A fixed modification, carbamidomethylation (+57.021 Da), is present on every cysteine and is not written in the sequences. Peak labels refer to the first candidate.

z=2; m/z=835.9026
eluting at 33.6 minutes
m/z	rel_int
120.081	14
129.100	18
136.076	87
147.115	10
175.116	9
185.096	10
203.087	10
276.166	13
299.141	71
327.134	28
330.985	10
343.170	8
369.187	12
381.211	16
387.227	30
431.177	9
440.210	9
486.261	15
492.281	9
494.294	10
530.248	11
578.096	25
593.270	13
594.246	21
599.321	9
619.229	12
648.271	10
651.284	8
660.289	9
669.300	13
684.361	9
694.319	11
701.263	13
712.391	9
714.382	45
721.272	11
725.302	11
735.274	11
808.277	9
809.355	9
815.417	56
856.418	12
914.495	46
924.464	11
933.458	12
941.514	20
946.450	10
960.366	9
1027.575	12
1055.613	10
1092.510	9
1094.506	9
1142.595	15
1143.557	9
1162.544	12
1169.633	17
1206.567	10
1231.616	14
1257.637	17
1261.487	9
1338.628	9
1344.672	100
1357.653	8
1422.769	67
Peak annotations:
- 147.115: y1
- 381.211: y3
- 494.294: y4
- 714.382: y6
- 815.417: y7
- 914.495: y8
- 1027.575: y9
- 1142.595: y10
- 1257.637: y11
- 1344.672: y12
- 327.134: b2
- 129.100: y1-H2O
- 299.141: a2
- 431.177: int(SDDL)
- 136.076: immonium Y
Likeliest peptide: YYSDDLVTGYIYAK, probability 99%
Modifications: none
Precursor mass error: +1.9 ppm
Explained intensity: 46%
Bonds covered: 10 of 13
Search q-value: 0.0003
Protein: Protein SIEVE ELEMENT OCCLUSION B-like (E5676_scaffold216G001780, A0A5A7UNM6)
Position in protein: 32-45
Residues the ladder does not order: G9-Y10, Y12-A13

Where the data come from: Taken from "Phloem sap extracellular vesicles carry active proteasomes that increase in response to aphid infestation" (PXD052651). Sampled organism(s): Cucumis melo var. momordica. Experimental condition: material: phloem sap extracellular vesicles. The protease here was trypsin. Recorded on TripleTOF 5600.